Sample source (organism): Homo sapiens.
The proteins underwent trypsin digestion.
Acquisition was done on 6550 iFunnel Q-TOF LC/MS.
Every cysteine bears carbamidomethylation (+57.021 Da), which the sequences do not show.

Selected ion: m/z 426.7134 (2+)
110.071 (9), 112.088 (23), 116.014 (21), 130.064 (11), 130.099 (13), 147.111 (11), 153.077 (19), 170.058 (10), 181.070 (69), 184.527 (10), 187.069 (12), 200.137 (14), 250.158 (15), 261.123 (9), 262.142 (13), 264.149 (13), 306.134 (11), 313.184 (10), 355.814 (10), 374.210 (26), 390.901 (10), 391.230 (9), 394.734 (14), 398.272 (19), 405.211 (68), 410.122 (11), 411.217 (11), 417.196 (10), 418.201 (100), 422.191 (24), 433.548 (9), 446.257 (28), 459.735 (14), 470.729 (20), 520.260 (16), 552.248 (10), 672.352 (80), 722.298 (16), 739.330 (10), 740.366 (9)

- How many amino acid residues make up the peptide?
  Residues: 7.

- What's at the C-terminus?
  Lysine [K].

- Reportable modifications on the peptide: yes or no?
  Yes. Modification(s): carbamylation on the N-terminus.

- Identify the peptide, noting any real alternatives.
  1. [Carbamyl]-HPELADK	90%

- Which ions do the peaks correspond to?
    110.071 immonium H
  147.111 y1
  153.077 a1
  181.070 b1
  187.069 int(AD)
  262.142 y2
  418.201 precursor-17^2+
  446.257 y4
  520.260 b4
  672.352 y6

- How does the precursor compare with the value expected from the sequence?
  Theoretical m/z = 426.7141, thus error = -1.7 ppm.

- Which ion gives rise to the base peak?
  m/z 418.201 represents precursor-17^2+, namely the whole peptide after loss of ammonia.

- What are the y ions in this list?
  y1, y2, y4 and y6.

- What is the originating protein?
  Putative ribosomal protein eS10-like (RPS10P5, Q9NQ39), residues 32 to 38; number of other genes with the same peptide: 1.